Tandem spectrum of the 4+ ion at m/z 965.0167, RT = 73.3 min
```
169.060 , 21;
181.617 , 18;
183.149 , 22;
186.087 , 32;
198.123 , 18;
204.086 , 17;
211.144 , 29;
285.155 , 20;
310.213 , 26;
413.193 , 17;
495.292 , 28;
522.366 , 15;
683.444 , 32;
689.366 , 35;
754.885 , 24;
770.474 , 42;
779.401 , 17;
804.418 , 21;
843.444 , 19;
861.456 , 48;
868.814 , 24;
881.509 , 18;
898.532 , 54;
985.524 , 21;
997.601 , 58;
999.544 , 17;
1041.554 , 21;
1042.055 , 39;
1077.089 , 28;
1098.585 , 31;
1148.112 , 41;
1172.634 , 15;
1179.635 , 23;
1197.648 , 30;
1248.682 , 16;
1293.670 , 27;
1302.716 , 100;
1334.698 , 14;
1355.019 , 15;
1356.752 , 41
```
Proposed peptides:
1. [Carbamidomethyl]-INPQHTIPTLVDNGFALWESRAIQVYLVEKYGK (25%)
What each peak is:
ion	m/z
b2	285.155
y4	495.292
b14 2+	779.401
b7-H2O	843.444
b7	861.456
y8	999.544
y18 2+	1077.089
b10	1172.634
y22 2+	1293.670
y23-NH3 2+	1334.698

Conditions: Sample species: Drosophila melanogaster. TurboID proximity labeling in Drosophila ovaries was used to map the proximal proteome of the piRNA biogenesis endoribonuclease Zucchini (Zuc). Biotinylated peptides from ovaries expressing Zuc-TurboID were compared with a control TurboID construct, here a nuclear export signal (NES) TurboID. Sample details: material: ovary; extract: streptavidin-enriched biotinylated peptides. Proteins were cut into peptides with trypsin. Which instrument and fragmentation? Orbitrap Eclipse and HCD.